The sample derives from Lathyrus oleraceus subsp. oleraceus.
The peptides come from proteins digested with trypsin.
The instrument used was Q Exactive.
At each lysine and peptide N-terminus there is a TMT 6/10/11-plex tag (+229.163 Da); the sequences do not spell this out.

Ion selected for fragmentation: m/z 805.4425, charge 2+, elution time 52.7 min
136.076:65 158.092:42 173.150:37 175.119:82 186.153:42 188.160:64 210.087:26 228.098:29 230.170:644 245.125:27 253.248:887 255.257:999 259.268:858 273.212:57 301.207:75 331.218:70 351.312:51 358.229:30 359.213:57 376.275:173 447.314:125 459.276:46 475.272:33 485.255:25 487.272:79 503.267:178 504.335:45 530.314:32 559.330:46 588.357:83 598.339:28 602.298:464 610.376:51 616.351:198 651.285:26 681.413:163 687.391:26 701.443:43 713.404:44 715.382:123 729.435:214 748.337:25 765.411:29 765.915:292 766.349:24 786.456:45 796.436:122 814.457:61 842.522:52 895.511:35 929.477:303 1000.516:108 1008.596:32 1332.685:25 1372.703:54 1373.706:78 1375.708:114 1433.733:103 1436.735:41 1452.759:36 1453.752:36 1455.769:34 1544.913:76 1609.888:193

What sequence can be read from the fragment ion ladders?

Precursor record: m/z 805.4425 | charge 2+ | neutral mass 1608.870 Da.

y series, read from the C-terminus, beginning at water plus a proton (19.018):
y1 376.275: +357.257 = K(+229.16)
y2 447.314: +71.039 = A
y3 610.376: +163.062 = Y
y4 681.413: +71.037 = A
y5 796.436: +115.023 = D
y6 895.511: +99.075 = V
y7 1008.596: +113.085 = L/I
Beyond the last y ion, up to the whole peptide (MH+): 601.28 = an unread stretch

b-ion ladder, read starting at the N-terminus, from a single proton (1.007):
b1 301.207: +300.200 = A with the terminal +229.16
b2 358.229: +57.022 = G
b3 487.272: +129.043 = E
b4 602.298: +115.026 = D
b5 715.382: +113.084 = L/I
b6 814.457: +99.075 = V
b7 929.477: +115.020 = D
b8 1000.516: +71.039 = A
Between the last b ion and the whole peptide (MH+ - H2O): 591.35 = an unread stretch

Answer: the peptide is AGEDLVDAYAK, with calculated mass 1608.876 Da. The mass differences alone cannot distinguish L from I.

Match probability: 90%
Peak annotations: 136.076 (imm Y), 230.170 (cleaved tag), 273.212 (a1), 301.207 (b1), 358.229 (b2), 376.275 (y1), 447.314 (y2), 459.276 (a3), 487.272 (b3), 602.298 (b4), 610.376 (y3), 681.413 (y4), 687.391 (a5), 715.382 (b5), 786.456 (a6), 796.436 (y5), 814.457 (b6), 895.511 (y6), 929.477 (b7), 1000.516 (b8), 1008.596 (y7), 1609.888 (p)